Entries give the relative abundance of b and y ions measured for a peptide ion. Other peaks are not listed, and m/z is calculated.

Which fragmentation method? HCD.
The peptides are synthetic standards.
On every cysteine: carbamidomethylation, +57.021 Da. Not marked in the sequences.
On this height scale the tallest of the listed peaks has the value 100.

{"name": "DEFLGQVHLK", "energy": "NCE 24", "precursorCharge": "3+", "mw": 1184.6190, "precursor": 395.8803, "MZ": [147.113, 199.132, 245.077, 260.197, 341.206, 392.145, 397.256, 397.748, 471.282, 496.324, 624.383, 681.404, 794.488], "height": [9, 3, 56, 9, 52, 6, 13, 56, 22, 17, 7, 100, 12], "label": ["y1", "y3^2", "b2", "y2", "y6^2", "b3", "y3", "y7^2", "y8^2", "y4", "y5", "y6", "y7"]}

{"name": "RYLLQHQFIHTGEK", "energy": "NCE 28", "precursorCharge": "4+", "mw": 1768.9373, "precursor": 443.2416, "MZ": [147.113, 217.132, 217.616, 273.674, 276.155, 286.145, 320.172, 333.177, 337.703, 342.687, 366.189, 406.232, 408.876, 416.222, 433.256, 434.225, 446.247, 470.262, 479.930, 480.251, 484.265, 498.937, 541.951, 543.796, 546.340, 548.780, 571.283, 600.338, 612.810, 668.867, 674.398, 684.367, 725.894, 811.457, 831.436, 959.495, 1086.584, 1199.668], "height": [35, 1, 3, 3, 3, 22, 17, 27, 2, 3, 28, 27, 2, 17, 100, 98, 29, 94, 10, 16, 7, 14, 69, 97, 88, 81, 35, 44, 4, 10, 67, 12, 3, 10, 14, 8, 1, 2], "label": ["y1", "b3^2", "y4^2", "b4^2", "y2", "y5^2", "b2", "y3", "b5^2", "y6^2", "y9^3", "b6^2", "y10^3", "y7^2", "b3", "y4", "b10^3", "b7^2", "b11^3", "y8^2", "y12^3", "b12^3", "b13^3", "b8^2", "b4", "y9^2", "y5", "b9^2", "y10^2", "b10^2", "b5", "y6", "y12^2", "b6", "y7", "y8", "b8", "b9"]}

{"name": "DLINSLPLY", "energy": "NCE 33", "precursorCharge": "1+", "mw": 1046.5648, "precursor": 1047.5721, "MZ": [182.081, 229.118, 295.165, 342.202, 392.218, 456.245, 505.302, 543.277, 592.334, 656.361, 753.414], "height": [2, 54, 21, 56, 100, 17, 12, 53, 2, 4, 1], "label": ["y1", "b2", "y2", "b3", "y3", "b4", "y4", "b5", "y5", "b6", "b7"]}

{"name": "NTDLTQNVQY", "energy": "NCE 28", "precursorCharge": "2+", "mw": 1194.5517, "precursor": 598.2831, "MZ": [182.081, 216.098, 310.140, 331.125, 444.209, 673.315, 787.358, 886.427, 1014.485], "height": [100, 19, 20, 11, 12, 9, 28, 13, 23], "label": ["y1", "b2", "y2", "b3", "b4", "b6", "b7", "b8", "b9"]}

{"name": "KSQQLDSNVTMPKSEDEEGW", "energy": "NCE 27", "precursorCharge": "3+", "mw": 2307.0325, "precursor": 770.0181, "MZ": [205.097, 262.119, 391.161, 500.757, 538.730, 551.280, 585.336, 700.362, 787.394, 894.925, 901.437, 959.447, 1000.506, 1023.968, 1052.479, 1076.453, 1101.553, 1207.494, 1232.594, 1308.541], "height": [100, 92, 7, 18, 11, 15, 7, 10, 7, 17, 32, 12, 20, 41, 33, 37, 16, 7, 38, 7], "label": ["y1", "y2", "y3", "b9^2", "y9^2", "b10^2", "b5", "b6", "b7", "b16^2", "b8", "b17^2", "b9", "b18^2", "b19^2", "y9", "b10", "y10", "b11", "y11"]}

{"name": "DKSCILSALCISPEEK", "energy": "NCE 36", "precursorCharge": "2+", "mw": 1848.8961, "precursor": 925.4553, "MZ": [147.113, 244.129, 276.155, 331.161, 491.192, 502.251, 589.283, 702.367, 862.398, 975.482, 1046.519, 1133.551, 1246.635], "height": [24, 30, 26, 9, 9, 100, 54, 8, 14, 9, 13, 21, 26], "label": ["y1", "b2", "y2", "b3", "b4", "y4", "y5", "y6", "y7", "y8", "y9", "y10", "y11"]}

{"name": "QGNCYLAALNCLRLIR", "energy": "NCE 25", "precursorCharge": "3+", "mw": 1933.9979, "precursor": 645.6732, "MZ": [175.119, 186.087, 300.130, 472.777, 529.319, 564.837, 600.356, 656.898, 738.429, 818.445, 875.466, 903.977], "height": [1, 2, 11, 10, 17, 43, 100, 97, 46, 21, 16, 14], "label": ["y1", "b2", "b3", "y7^2", "y8^2", "y9^2", "y10^2", "y11^2", "y12^2", "y13^2", "y14^2", "y15^2"]}

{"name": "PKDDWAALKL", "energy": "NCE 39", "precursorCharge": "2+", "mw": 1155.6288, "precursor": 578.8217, "MZ": [132.102, 226.155, 260.197, 341.182, 373.281, 444.318, 456.209, 515.355, 530.295, 642.288, 701.434, 713.325, 784.362, 816.461, 897.446, 931.488, 1059.583], "height": [11, 47, 100, 22, 15, 9, 31, 8, 3, 21, 8, 38, 57, 4, 24, 14, 9], "label": ["y1", "b2", "y2", "b3", "y3", "y4", "b4", "y5", "y9^2", "b5", "y6", "b6", "b7", "y7", "b8", "y8", "y9"]}

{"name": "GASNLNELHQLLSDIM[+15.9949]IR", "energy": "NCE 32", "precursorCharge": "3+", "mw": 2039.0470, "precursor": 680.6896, "MZ": [129.066, 175.119, 216.098, 274.665, 288.203, 330.141, 432.236, 435.238, 443.225, 468.730, 532.760, 548.323, 557.268, 621.337, 663.349, 677.879, 742.401, 750.381, 799.422, 855.964, 863.466, 912.985, 936.453, 956.501, 976.550, 1064.512, 1104.608, 1241.667, 1354.751], "height": [37, 12, 16, 1, 6, 7, 2, 11, 11, 5, 3, 36, 1, 48, 23, 15, 12, 100, 78, 39, 60, 20, 11, 27, 34, 5, 31, 15, 3], "label": ["b2", "y1", "b3", "y4^2", "y2", "b4", "y7^2", "y3", "b5", "b9^2", "b10^2", "y4", "b6", "y10^2", "y5", "y11^2", "y12^2", "y6", "y13^2", "y14^2", "y7", "y15^2", "b9", "y16^2", "y8", "b10", "y9", "y10", "y11"]}